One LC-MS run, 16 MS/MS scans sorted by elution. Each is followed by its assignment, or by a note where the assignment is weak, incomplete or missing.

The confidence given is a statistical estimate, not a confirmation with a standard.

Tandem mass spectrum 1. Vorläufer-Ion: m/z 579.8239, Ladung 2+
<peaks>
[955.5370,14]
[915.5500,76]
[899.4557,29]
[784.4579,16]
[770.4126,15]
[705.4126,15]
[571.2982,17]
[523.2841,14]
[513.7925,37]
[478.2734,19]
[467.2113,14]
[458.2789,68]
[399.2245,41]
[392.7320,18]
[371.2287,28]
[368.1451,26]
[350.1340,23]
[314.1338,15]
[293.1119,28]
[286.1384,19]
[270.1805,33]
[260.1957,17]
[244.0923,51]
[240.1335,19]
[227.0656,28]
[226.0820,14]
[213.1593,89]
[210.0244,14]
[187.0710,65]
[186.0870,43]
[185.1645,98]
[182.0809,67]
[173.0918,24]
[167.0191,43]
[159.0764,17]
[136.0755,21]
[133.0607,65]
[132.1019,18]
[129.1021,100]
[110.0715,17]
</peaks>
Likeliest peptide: DQPLEKSTKL - 0.90
Annotated peaks: {"132.1019": "y1", "226.0820": "b2-18", "227.0656": "b2-17", "244.0923": "b2", "260.1957": "y2", "371.2287": "internal LEK", "458.2789": "y8^2", "513.7925": "y9-17^2", "705.4126": "y6", "915.5500": "y8"}

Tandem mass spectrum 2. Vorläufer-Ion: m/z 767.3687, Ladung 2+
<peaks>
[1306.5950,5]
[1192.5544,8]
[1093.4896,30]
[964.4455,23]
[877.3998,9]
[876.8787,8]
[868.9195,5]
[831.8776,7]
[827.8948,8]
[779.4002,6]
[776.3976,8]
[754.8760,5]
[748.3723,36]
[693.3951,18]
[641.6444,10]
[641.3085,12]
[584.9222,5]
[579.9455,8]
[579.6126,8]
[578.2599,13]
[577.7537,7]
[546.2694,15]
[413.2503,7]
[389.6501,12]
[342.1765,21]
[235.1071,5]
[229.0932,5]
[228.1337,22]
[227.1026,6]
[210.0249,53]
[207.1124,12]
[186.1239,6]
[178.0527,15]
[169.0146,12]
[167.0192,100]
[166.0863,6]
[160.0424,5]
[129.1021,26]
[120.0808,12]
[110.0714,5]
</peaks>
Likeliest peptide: INNVESEPGRGAQY - 0.85 / something else - 0.15
Annotated peaks: {"228.1337": "b2", "342.1765": "b3", "748.3723": "y7", "964.4455": "y9", "1093.4896": "y10", "1192.5544": "y11", "1306.5950": "y12"}

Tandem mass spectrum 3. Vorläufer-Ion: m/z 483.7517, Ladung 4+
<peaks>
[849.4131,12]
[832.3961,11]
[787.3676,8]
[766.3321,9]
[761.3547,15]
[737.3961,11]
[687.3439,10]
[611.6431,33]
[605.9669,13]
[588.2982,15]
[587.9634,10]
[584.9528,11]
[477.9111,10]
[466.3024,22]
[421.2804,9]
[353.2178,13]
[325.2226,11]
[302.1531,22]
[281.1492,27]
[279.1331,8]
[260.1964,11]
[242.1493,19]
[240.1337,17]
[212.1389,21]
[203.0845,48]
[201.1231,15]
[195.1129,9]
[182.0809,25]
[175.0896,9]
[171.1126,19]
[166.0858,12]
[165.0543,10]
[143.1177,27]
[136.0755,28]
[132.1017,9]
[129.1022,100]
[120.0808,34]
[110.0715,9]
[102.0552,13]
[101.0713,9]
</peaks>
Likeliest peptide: VAERFQEAKGDSPQEKL - 0.90
Annotated peaks: {"101.0713": "Q immonium", "102.0552": "E immonium", "120.0808": "F immonium", "132.1017": "y1", "143.1177": "a2", "171.1126": "b2", "260.1964": "y2", "587.9634": "y15^3", "588.2982": "y15^3+i", "611.6431": "y16^3"}

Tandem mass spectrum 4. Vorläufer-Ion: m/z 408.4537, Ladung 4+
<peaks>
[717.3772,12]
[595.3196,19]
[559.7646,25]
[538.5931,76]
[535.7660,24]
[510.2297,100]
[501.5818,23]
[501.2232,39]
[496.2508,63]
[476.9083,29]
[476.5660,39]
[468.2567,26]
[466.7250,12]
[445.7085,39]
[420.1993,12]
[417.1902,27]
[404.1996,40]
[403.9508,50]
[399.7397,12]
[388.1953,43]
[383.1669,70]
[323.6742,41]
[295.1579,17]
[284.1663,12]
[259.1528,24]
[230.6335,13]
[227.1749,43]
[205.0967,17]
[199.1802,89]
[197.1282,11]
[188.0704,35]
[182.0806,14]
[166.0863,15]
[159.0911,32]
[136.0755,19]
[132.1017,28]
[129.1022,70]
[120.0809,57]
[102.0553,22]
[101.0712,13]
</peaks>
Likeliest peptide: QDRLVEDEERRW - 0.99
Annotated peaks: {"101.0712": "a1", "102.0553": "E immonium", "159.0911": "W immonium", "205.0967": "y1", "259.1528": "y3^2", "323.6742": "y4^2", "383.1669": "b3-17", "388.1953": "y5^2", "403.9508": "parent-18^4", "404.1996": "parent-17^4", "420.1993": "b7-17^2", "445.7085": "y6^2", "496.2508": "b4-17", "501.2232": "y7-18^2", "501.5818": "y11^3", "510.2297": "y7^2", "559.7646": "y8^2", "595.3196": "b5-17"}

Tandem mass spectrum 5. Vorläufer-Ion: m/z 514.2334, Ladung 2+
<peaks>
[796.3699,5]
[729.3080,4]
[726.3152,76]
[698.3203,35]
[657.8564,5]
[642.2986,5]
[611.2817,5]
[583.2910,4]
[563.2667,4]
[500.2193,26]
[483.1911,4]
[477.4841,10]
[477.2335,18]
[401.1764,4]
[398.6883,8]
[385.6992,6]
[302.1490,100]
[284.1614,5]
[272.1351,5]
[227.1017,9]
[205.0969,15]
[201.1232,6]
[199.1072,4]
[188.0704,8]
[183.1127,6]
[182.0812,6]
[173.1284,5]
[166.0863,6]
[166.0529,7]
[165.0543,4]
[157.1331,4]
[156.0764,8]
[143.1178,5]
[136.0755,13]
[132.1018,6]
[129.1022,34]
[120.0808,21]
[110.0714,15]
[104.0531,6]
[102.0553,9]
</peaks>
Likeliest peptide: DRNNPEPW - 0.99
Annotated peaks: {"102.0553": "E immonium", "199.1072": "internal PE-28", "205.0969": "y1", "227.1017": "internal PE", "272.1351": "b2", "302.1490": "y2", "483.1911": "b4-17", "500.2193": "b4", "698.3203": "a6", "726.3152": "b6"}

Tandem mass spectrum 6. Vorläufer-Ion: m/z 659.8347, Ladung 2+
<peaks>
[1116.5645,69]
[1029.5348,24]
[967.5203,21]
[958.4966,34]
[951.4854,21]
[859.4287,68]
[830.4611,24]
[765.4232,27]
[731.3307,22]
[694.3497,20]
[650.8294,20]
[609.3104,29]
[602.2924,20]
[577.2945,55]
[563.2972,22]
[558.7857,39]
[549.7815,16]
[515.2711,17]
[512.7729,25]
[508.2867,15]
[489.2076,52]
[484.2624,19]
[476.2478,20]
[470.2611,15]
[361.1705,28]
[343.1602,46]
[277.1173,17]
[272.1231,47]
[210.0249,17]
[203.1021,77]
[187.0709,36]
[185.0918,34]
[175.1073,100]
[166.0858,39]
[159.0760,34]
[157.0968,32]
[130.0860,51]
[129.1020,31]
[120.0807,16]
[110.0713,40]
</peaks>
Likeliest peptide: TTSAVKELHGEF - 0.99
Annotated peaks: {"110.0713": "H immonium", "120.0807": "F immonium", "159.0760": "internal SA", "166.0858": "y1", "175.1073": "a2", "185.0918": "b2-18", "187.0709": "internal GE", "203.1021": "b2", "272.1231": "b3-18", "277.1173": "y2-18", "343.1602": "b4-18", "361.1705": "b4", "484.2624": "b9^2", "489.2076": "y4", "508.2867": "internal KELH", "512.7729": "b10^2", "515.2711": "y9^2", "549.7815": "y10-18^2", "558.7857": "y10^2", "577.2945": "b11^2", "602.2924": "y5", "609.3104": "y11^2", "650.8294": "parent-18^2", "731.3307": "y6", "830.4611": "b8", "859.4287": "y7", "958.4966": "y8", "967.5203": "b9", "1029.5348": "y9", "1116.5645": "y10"}

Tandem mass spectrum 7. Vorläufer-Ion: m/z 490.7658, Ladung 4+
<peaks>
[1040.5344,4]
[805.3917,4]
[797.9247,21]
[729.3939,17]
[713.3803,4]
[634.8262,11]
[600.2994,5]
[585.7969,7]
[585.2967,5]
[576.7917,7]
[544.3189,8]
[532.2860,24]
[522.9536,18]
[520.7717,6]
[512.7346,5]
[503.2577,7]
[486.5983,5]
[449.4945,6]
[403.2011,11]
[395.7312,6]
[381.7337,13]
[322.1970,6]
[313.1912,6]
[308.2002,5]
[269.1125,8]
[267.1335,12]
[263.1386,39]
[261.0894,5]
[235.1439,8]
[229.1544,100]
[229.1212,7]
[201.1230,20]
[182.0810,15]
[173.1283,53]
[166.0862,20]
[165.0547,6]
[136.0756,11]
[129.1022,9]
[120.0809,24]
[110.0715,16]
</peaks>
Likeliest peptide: ASRTKVFPGERVEHVTF - 0.90
Annotated peaks: {"110.0715": "H immonium", "120.0809": "F immonium", "166.0862": "y1", "267.1335": "y2", "313.1912": "b6-18^2", "322.1970": "b6^2", "395.7312": "b7^2", "486.5983": "b13^3", "503.2577": "y4", "532.2860": "b14^3", "544.3189": "b5", "576.7917": "y10-18^2", "585.7969": "y10^2", "729.3939": "b13^2", "797.9247": "b14^2"}

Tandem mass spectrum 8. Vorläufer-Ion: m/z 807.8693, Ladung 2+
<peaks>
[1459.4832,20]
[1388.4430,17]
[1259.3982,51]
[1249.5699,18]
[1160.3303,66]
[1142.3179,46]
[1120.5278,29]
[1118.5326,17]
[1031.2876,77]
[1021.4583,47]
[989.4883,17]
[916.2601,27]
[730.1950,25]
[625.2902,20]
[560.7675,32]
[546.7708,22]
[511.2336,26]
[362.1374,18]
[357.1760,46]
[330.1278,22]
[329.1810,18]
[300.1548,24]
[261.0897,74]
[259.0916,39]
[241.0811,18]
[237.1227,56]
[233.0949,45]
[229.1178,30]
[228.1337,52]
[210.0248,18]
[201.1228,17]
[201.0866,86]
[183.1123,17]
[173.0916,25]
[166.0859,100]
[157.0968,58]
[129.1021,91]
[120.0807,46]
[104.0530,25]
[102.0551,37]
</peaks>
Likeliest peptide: METSAKTASNVEEAF - 0.99
Annotated peaks: {"102.0551": "E immonium", "104.0530": "M immonium", "120.0807": "F immonium", "166.0859": "y1", "233.0949": "a2", "237.1227": "y2", "261.0897": "b2", "330.1278": "internal EEA", "362.1374": "b3", "511.2336": "b10^2", "560.7675": "b11^2", "625.2902": "b12^2", "1021.4583": "b10", "1120.5278": "b11", "1249.5699": "b12"}

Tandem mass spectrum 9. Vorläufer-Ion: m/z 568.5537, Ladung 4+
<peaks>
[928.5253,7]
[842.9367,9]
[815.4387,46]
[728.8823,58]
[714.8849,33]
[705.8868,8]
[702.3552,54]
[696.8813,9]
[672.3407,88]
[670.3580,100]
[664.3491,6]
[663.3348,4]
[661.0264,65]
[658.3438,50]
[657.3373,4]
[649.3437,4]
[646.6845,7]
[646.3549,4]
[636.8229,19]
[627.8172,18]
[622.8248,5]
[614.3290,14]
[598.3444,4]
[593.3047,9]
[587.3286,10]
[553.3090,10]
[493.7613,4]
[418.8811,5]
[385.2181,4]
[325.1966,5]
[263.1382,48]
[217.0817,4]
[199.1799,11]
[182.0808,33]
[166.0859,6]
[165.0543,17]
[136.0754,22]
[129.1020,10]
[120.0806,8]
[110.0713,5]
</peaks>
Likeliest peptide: SGRTQAQTRQASALIDRPAPF - 0.99
Annotated peaks: {"120.0806": "F immonium", "166.0859": "y1", "263.1382": "y2", "325.1966": "internal RPA", "385.2181": "internal IDR", "493.7613": "b9^2", "587.3286": "y5", "593.3047": "b11^2", "614.3290": "b17^3", "627.8172": "b12-18^2", "636.8229": "b12^2", "646.6845": "b18^3", "663.3348": "b13-18^2", "670.3580": "b19^3", "672.3407": "b13^2", "702.3552": "y6", "728.8823": "b14^2", "815.4387": "y7", "842.9367": "b16^2", "928.5253": "y8"}

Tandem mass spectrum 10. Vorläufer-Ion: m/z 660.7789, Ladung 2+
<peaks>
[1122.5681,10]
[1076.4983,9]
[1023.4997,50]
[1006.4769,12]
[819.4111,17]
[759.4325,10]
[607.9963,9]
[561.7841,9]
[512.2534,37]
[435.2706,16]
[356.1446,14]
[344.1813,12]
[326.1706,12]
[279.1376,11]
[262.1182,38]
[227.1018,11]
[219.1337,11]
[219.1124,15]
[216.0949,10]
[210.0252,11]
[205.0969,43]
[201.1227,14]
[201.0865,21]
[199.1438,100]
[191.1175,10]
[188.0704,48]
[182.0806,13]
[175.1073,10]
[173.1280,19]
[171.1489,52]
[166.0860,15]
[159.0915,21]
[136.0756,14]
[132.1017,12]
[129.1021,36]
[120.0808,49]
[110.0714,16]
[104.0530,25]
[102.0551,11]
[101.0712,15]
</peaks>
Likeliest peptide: QTQSPEEMQGW - 0.60 / something else - 0.40
Annotated peaks: {"101.0712": "a1", "102.0551": "E immonium", "104.0530": "M immonium", "159.0915": "W immonium", "205.0969": "y1", "262.1182": "y2"}

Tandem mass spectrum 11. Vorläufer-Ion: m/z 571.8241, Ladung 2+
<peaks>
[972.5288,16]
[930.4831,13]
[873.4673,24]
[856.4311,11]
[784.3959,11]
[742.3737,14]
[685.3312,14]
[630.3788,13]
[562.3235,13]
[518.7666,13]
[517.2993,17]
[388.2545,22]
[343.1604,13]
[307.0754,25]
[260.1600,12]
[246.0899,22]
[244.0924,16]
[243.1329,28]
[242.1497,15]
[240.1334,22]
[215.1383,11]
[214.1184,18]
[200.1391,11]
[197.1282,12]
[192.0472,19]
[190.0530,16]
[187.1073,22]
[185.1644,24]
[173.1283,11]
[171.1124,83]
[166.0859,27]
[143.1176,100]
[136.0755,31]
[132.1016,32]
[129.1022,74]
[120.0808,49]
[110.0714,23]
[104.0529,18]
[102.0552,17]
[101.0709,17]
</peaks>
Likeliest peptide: AVVNEIEKQL - 0.99
Annotated peaks: {"101.0709": "Q immonium", "102.0552": "E immonium", "132.1016": "y1", "143.1176": "a2", "171.1124": "b2", "242.1497": "y2-18", "243.1329": "y2-17", "260.1600": "y2", "343.1604": "internal VNE", "388.2545": "y3", "517.2993": "y4", "630.3788": "y5", "856.4311": "y7-17", "873.4673": "y7", "972.5288": "y8"}

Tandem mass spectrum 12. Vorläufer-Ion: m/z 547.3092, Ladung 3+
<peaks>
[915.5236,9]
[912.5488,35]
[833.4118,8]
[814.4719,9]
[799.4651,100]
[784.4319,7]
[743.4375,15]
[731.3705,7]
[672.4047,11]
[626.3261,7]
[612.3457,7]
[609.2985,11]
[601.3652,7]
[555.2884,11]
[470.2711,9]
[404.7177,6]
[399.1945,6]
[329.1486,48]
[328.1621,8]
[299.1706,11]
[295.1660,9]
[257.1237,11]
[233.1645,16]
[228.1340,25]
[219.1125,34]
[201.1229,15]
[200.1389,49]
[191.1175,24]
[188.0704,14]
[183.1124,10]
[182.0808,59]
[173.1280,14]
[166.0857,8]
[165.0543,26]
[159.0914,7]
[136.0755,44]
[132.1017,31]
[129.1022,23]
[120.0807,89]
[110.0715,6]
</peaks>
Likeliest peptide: NLAANAAVTAAAKGQGVL - 0.99
Annotated peaks: {"132.1017": "y1", "200.1389": "a2", "228.1340": "b2", "257.1237": "internal AAN", "299.1706": "b3", "328.1621": "internal AANA", "555.2884": "b6", "601.3652": "y6", "609.2985": "b7-17", "626.3261": "b7", "672.4047": "y7", "743.4375": "y8", "814.4719": "y9", "915.5236": "y10"}

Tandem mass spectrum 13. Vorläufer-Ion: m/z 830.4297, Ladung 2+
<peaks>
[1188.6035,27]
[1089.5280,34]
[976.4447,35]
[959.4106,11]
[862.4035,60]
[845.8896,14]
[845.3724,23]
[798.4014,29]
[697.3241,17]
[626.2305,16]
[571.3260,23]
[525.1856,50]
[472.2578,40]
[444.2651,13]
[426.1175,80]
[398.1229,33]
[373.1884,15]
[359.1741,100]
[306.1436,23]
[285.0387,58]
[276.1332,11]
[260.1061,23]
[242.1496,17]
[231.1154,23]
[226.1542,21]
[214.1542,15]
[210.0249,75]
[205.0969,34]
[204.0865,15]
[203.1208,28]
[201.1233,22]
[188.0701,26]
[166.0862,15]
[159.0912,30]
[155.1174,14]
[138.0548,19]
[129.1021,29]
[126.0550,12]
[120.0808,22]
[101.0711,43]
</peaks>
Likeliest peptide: VMQIVINPKDNNQF - 0.99
Annotated peaks: {"101.0711": "Q immonium", "120.0808": "F immonium", "166.0862": "y1", "203.1208": "a2", "231.1154": "b2", "276.1332": "y2-18", "359.1741": "b3", "373.1884": "internal MQI", "444.2651": "a4", "472.2578": "b4", "571.3260": "b5", "697.3241": "internal PKDNNQ", "845.3724": "y7-17", "862.4035": "y7", "959.4106": "y8-17", "976.4447": "y8", "1089.5280": "y9", "1188.6035": "y10"}

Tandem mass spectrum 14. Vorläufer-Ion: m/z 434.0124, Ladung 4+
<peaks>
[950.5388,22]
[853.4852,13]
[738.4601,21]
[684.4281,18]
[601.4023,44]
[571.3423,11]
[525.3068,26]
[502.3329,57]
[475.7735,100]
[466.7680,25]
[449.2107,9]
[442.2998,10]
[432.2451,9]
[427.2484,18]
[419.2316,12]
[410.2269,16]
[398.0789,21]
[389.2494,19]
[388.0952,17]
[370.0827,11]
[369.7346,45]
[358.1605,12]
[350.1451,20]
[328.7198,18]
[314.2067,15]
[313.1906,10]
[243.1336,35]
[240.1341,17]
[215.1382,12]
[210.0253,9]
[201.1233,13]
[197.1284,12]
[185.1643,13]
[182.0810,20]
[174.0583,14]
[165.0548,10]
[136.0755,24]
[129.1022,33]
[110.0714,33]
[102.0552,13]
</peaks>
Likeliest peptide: IEKSLLVPDHVITRL - 0.99
Annotated peaks: {"102.0552": "E immonium", "110.0714": "H immonium", "197.1284": "internal VP", "201.1233": "internal SL", "215.1382": "a2", "243.1336": "b2", "314.2067": "internal SLL", "350.1451": "internal PDH", "369.7346": "y6^2", "389.2494": "y3", "427.2484": "y7^2", "442.2998": "internal KSLL", "449.2107": "internal VPDH", "466.7680": "y8-18^2", "475.7735": "y8^2", "502.3329": "y4", "525.3068": "y9^2", "571.3423": "b5", "601.4023": "y5", "684.4281": "b6", "738.4601": "y6", "853.4852": "y7", "950.5388": "y8"}

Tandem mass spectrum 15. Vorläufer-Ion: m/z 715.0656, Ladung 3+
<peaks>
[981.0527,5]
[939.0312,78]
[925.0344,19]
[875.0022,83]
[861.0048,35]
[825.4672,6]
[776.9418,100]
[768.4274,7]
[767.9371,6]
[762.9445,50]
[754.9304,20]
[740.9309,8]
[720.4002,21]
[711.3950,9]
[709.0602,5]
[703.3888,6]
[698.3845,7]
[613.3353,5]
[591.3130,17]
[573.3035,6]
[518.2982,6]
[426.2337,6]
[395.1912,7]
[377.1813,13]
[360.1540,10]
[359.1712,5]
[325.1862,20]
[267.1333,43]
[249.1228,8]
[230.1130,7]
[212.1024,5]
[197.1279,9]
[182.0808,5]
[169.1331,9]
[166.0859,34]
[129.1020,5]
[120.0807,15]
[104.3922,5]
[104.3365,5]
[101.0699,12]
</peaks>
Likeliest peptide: RKLLEGEENRITIPVQTF - 0.90
Annotated peaks: {"101.0699": "Q immonium", "120.0807": "F immonium", "166.0859": "y1", "169.1331": "internal PV-28", "197.1279": "internal PV", "212.1024": "internal QT-18", "230.1130": "internal QT", "249.1228": "y2-18", "267.1333": "y2", "325.1862": "internal PVQ", "377.1813": "y3-18", "395.1912": "y3", "426.2337": "internal PVQT", "573.3035": "y5-18", "591.3130": "y5", "613.3353": "b10^2", "709.0602": "parent-18^3", "711.3950": "b12-18^2", "720.4002": "b12^2", "767.9371": "b13-18^2", "768.4274": "b13-17^2", "776.9418": "b13^2", "825.4672": "b14^2", "875.0022": "b15^2", "939.0312": "b16^2"}

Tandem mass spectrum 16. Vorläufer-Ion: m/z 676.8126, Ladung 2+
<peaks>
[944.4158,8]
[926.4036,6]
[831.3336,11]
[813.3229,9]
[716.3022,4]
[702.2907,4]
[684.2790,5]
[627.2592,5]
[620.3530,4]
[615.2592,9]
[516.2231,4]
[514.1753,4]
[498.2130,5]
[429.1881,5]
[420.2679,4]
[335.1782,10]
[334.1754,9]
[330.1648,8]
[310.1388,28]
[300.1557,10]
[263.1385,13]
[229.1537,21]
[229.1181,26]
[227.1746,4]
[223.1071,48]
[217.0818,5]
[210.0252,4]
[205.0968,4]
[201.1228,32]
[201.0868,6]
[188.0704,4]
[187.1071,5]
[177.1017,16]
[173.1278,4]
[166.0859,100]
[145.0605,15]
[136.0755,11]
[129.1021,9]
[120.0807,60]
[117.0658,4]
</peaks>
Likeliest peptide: DLAEGESELVSGF - 0.99
Annotated peaks: {"117.0658": "internal SG-28", "120.0807": "F immonium", "145.0605": "internal SG", "166.0859": "y1", "187.1071": "internal VS", "201.0868": "internal AE", "201.1228": "a2", "205.0968": "y2-18", "217.0818": "internal ES", "223.1071": "y2", "229.1181": "b2", "300.1557": "b3", "310.1388": "y3", "330.1648": "internal SEL", "615.2592": "b6", "684.2790": "b7-18", "702.2907": "b7", "813.3229": "b8-18", "831.3336": "b8", "926.4036": "b9-18", "944.4158": "b9"}

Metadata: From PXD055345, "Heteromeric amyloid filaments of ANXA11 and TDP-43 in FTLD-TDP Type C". Organism of origin: Homo sapiens. Sample details: material: prefrontal cortex, sarkosyl-insoluble filament extract; clinical group: FTLD-TDP type C; extract: sarkosyl-insoluble, chymotrypsin digest; fraction: 1. Enzyme: chymotrypsin. Which instrument and fragmentation? Q Exactive Plus and HCD.